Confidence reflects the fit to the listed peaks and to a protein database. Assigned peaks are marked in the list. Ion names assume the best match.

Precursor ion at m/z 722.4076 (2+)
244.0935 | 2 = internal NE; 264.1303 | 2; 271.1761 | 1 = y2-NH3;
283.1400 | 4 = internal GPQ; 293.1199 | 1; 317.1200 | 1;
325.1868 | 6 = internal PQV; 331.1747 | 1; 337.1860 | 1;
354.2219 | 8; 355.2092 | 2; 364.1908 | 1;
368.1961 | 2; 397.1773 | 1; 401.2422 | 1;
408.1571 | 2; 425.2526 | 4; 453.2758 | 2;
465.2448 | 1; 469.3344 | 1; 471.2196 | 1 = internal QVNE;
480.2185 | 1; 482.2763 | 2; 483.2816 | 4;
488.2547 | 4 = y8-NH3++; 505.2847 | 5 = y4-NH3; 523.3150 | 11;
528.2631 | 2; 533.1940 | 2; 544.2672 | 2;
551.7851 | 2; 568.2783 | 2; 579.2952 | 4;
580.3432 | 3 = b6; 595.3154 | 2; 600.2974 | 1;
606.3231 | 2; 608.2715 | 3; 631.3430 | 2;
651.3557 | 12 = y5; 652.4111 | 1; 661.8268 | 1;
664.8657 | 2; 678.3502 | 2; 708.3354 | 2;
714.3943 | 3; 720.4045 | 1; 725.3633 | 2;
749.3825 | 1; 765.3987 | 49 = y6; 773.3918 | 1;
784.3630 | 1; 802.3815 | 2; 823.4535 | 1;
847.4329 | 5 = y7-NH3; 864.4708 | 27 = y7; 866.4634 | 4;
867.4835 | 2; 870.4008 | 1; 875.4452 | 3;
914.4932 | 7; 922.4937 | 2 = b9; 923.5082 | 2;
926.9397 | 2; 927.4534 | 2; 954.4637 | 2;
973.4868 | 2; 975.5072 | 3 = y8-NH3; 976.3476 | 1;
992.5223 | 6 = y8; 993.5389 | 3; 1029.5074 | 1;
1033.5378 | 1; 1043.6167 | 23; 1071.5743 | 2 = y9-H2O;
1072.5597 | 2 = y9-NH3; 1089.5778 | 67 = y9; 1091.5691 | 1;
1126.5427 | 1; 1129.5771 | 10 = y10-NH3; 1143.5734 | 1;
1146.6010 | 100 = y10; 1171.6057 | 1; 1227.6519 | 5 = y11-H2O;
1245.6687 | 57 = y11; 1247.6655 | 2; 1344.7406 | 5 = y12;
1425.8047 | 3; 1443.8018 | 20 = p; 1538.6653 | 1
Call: VVVGPQVNEPHIR
Reliability: 99%
Other candidates: none close
Modified residues: none | Precursor error: +0.9 ppm | Intensity explained: 71% | Backbone bonds with an ion: 9 of 12 | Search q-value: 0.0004 | Species: Mus musculus | Neutral mass: 1442.801 Da | Stretches of unproven order: P10-R13

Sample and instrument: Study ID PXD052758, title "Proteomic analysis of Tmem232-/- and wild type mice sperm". Sample species: Mus musculus. Recorded for this sample: material: sperm from caudal epididymis; time: 8 weeks old; multiplexed genotypes: Tmem232 knockout and wild type. Proteolysis was carried out with trypsin. Measured on timsTOF Pro. Fragment peaks have been charge-reduced to 1+ wherever their charge could be determined.